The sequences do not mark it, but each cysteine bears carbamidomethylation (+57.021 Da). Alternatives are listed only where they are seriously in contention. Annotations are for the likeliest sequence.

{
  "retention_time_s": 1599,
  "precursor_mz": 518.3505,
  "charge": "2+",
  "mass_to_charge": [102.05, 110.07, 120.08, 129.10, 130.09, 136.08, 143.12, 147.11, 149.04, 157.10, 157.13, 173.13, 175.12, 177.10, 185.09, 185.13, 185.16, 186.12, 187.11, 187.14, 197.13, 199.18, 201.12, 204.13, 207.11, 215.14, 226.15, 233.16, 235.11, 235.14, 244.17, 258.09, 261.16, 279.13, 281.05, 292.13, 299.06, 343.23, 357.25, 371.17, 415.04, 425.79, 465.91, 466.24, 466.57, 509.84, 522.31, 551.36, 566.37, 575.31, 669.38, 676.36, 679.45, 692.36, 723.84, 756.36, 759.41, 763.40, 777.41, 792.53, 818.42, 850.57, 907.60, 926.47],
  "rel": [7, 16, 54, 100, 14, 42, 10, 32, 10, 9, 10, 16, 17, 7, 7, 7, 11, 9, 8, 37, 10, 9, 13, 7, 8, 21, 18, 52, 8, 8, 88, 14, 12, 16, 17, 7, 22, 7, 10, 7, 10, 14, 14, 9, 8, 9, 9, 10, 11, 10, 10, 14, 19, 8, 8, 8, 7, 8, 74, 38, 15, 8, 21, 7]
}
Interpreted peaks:
* 147.11 = y1 +K
* 244.17 = y2 +P
* 357.25 = y3 +L
* 850.57 = y8
* 425.79 = y8++
* 907.60 = y9 +G
* 186.12 = b2 +KG
* 566.37 = b6
* 679.45 = b7 +I
* 792.53 = b8 +L
* 129.10 = y1-H2O
* 130.09 = y1-NH3
* 226.15 = y2-H2O
* 509.84 = parent-NH3++
Candidate: KGPAVLILPK, secure
Calculated mass: 1034.6852 Da; Intensity explained: 35%; Neutral mass: 1034.686 Da

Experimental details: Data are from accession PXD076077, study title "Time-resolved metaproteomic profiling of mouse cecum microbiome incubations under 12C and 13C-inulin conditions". Proteolytic enzyme: trypsin. Note that the data were acquired on Orbitrap Fusion with HCD fragmentation.